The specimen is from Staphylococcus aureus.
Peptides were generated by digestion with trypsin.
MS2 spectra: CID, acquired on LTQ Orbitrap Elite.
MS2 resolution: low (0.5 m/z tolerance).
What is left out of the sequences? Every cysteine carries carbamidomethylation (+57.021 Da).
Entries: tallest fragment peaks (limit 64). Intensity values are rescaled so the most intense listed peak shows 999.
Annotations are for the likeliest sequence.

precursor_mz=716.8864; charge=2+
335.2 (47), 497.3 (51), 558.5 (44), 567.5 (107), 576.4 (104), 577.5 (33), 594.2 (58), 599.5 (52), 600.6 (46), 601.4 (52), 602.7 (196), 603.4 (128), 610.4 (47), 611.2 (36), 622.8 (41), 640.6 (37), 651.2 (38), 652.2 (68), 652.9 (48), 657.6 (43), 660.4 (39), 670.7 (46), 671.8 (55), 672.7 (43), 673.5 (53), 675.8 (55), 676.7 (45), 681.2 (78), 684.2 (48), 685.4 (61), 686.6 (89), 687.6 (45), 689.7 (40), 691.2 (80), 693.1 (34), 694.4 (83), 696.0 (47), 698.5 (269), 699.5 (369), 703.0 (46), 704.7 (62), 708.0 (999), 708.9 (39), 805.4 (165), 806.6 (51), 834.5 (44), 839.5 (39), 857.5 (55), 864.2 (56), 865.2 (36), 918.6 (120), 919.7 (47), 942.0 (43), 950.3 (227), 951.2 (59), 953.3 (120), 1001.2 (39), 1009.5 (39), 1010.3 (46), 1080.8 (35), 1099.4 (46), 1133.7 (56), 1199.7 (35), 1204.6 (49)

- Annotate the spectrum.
  - y3, 335.2
- y5, 576.4
- y7, 805.4
- y8, 918.6
- y10, 1133.7
- y10++, 567.5
- y11, 1204.6
- y11++, 602.7
- b8, 857.5
- b11, 1199.7
- y6-H2O, 673.5
- b5-H2O, 497.3
- b6-H2O, 610.4
- b8-H2O, 839.5
- prec-H2O++, 708.0
- y5 isotope, 577.5
- y7 isotope, 806.6
- y8 isotope, 919.7

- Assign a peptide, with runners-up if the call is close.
  EVASQINDKLTSK
Reliability: 99%
Close rivals: none found

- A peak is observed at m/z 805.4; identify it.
  The ion y7 gives the peak at m/z 805.4; it corresponds to the last 7 residues (NDKLTSK), charge 1+.

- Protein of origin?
  Glycerol-3-phosphate dehydrogenase [NAD(P)+] (gpsA_1, A0A0D6GYQ6), residues 86 to 98; the same sequence is also encoded elsewhere (other genes: 1).

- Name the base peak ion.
  m/z 708.0 = prec-H2O++; the whole peptide after loss of water.

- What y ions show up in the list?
  y3, y5, y7, y8, y10 and y11.